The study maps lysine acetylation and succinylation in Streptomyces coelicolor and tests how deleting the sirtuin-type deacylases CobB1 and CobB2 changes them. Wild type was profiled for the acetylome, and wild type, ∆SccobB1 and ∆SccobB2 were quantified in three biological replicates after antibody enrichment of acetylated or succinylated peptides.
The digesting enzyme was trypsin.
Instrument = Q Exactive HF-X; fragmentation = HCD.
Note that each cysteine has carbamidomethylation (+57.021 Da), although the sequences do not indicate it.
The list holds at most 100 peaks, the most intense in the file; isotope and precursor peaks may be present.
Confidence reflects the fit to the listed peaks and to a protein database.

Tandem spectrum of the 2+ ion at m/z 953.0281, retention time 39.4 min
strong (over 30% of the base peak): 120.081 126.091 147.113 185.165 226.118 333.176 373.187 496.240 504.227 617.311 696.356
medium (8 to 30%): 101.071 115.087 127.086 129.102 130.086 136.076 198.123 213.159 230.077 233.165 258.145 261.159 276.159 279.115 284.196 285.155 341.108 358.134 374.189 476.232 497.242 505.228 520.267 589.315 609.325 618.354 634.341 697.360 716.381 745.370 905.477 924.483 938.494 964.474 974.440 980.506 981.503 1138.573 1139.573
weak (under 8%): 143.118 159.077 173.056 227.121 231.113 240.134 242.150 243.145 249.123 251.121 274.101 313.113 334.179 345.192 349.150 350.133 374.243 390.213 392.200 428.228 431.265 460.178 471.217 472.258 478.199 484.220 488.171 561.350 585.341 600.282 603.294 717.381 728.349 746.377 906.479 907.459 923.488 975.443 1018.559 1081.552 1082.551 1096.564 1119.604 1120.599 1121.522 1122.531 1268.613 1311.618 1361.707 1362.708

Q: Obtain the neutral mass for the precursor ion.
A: Taking the proton mass 1.00728 off the m/z and then multiplying by 2 gives 1904.042 Da.

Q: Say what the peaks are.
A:
| m/z | ion |
|---|---|
| 120.08 | Imm-F |
| 126.09 | Imm-K(ac)-17 |
| 147.11 | y(1) |
| 261.16 | b(2) |
| 129.10 | y(1)-18 |
| 130.09 | y(1)-17 |
| 233.17 | a(2) |
| 905.48 | y(9) |
| 618.35 | y(6) |
| 101.07 | Imm-Q |
| 243.15 | b(2)-18 |
| 1119.60 | y(11) |
| 906.48 | y(9) 13C |
| 1361.71 | y(13) |
| 1120.60 | y(11) 13C |
| 1018.56 | y(10) |
| 1362.71 | y(13) 13C |
| 143.12 | Imm-K(ac) |
| 374.24 | b(3) |

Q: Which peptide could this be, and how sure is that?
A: LFLK(+42.01)NQTLGTEGPGFLK - very high, 99%

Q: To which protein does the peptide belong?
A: Penicillin acylase (SCO3184, Q8CJX4), residues 821 to 837.

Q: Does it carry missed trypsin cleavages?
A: None.